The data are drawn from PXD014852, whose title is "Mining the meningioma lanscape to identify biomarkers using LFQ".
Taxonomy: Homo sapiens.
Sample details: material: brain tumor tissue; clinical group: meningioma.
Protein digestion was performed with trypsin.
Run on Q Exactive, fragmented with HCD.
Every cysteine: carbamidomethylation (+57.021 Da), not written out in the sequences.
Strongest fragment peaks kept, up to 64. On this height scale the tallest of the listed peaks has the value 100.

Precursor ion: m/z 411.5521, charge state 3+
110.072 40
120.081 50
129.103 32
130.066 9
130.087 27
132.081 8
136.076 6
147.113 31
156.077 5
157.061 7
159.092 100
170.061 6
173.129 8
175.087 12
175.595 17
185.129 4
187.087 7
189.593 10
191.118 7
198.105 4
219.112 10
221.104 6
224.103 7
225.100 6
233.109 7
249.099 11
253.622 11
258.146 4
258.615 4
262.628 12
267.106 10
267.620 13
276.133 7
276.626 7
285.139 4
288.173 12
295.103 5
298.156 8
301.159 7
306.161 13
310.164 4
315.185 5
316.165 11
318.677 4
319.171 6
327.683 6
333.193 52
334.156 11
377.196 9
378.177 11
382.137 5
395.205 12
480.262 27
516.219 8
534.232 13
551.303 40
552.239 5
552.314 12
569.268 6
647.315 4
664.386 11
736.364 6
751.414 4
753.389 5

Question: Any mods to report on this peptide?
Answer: No, none.

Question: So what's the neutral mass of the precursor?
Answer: 1231.634 Da [(m/z − 1.00728) × 3].

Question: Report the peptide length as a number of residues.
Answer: A total of 10 residues.

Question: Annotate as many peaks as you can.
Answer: 147.113 (y1), 333.193 (y2), 480.262 (y3), 551.303 (y4), 664.386 (y5), 751.414 (y6), 258.146 (b2), 395.205 (b3), 198.105 (b3(2+)), 569.268 (b5), 285.139 (b5(2+)), 753.389 (b7), 377.196 (b7(2+)), 129.103 (y1-18), 130.087 (y1-17), 315.185 (y2-18), 316.165 (y2-17), 378.177 (b3-17), 189.593 (b3-17(2+)), 233.109 (b4-17(2+)), 552.239 (b5-17), 276.133 (b5-18(2+)), 276.626 (b5-17(2+)), 736.364 (b7-17), 185.129 (int(LA)), 191.118 (int(AF-28)), 219.112 (int(AF)), 225.100 (int(HS)), 306.161 (int(FW-28)), 334.156 (int(FW)), 110.072 (Imm-H), 120.081 (Imm-F), 159.092 (Imm-W)

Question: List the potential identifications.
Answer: KEHSSLAFWK
Assignment confidence: near certain